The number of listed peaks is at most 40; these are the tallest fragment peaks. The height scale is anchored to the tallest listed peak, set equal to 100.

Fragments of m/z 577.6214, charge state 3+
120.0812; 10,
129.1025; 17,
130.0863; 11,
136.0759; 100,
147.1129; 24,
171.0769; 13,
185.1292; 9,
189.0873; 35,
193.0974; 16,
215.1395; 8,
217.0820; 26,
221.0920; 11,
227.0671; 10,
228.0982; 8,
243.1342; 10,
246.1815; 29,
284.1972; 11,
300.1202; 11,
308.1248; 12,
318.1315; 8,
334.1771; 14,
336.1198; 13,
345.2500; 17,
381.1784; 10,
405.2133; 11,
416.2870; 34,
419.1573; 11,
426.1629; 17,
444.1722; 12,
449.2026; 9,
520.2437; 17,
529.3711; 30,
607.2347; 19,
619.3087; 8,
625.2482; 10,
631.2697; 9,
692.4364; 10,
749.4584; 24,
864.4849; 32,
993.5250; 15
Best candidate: SETSGYLEDGYLAVVK
How sure: near certain
Molecular formula: C77H119N17O28
Theoretical neutral mass: 1729.8410 Da
Explained intensity: 84%
Backbone bonds with an ion: 12 of 15
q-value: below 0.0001
Protein: Annexin (DPMN_098065, A0A9D4R6A9)
Position in protein: 236-251
Measured neutral mass: 1729.842 Da
Peak annotations:
136.0759 immonium Y
189.0873 a(2)
416.2870 y(4)
864.4849 y(8)
529.3711 y(5)
246.1815 y(2)
217.0820 b(2)
749.4584 y(7)
147.1129 y(1)
607.2347 b(6)-H2O
129.1025 y(1)-H2O
345.2500 y(3)
193.0974 internal-GY-CO
993.5250 y(9)
334.1771 internal-GYL
336.1198 internal-DGY
444.1722 b(5)-H2O
308.1248 internal-SGY
130.0863 y(1)-NH3
300.1202 b(3)-H2O
284.1972 internal-LAV
221.0920 internal-GY
405.2133 internal-GYLA
692.4364 y(6)
243.1342 internal-LE
625.2482 b(6)
185.1292 internal-LA
449.2026 internal-DGYL
215.1395 internal-LE-CO
318.1315 b(3)

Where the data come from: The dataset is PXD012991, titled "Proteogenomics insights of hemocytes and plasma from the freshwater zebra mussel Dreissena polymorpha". The sample material stems from Dreissena polymorpha. The protease used was trypsin. MS/MS acquired on Q Exactive.